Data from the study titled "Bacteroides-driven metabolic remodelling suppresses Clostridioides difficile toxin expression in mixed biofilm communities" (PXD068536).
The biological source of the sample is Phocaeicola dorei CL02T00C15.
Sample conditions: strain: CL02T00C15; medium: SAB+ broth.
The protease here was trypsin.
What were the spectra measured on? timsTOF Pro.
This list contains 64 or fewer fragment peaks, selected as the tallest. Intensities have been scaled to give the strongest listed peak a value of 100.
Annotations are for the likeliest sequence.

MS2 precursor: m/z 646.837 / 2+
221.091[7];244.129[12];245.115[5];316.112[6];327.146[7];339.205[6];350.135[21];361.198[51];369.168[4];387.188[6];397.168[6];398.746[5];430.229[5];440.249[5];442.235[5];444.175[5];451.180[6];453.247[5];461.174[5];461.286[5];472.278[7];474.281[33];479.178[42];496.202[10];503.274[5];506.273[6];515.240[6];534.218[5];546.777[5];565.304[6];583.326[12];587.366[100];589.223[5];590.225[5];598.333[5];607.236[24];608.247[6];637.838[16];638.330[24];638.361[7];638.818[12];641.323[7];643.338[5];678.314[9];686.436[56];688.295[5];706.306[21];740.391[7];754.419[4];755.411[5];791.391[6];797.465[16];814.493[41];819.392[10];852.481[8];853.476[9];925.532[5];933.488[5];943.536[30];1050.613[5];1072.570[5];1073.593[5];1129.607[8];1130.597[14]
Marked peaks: 221.091: b2; 316.112: GEE internal; 350.135: b3; 361.198: y2; 444.175: GEEQ internal; 451.180: a4; 474.281: y3; 479.178: b4; 565.304: y9++; 587.366: y4; 589.223: b5-H2O; 607.236: b5; 678.314: a6; 686.436: y5; 688.295: b6-H2O; 706.306: b6; 791.391: a7; 797.465: y6-NH3; 814.493: y6; 819.392: b7; 925.532: y7-H2O; 943.536: y7; 1072.570: y8; 1129.607: y9
Sequences that fit:
1) YGEEQVLIWR | near certain
Calculated mass: 1291.6561 Da; Explained intensity: 64%; Cleavages seen: 8 of 9; From protein: 2,3-bisphosphoglycerate-dependent phosphoglycerate mutase (gpmA, A0AA37NHI8); Residues: 116-125; Taxon: Phocaeicola dorei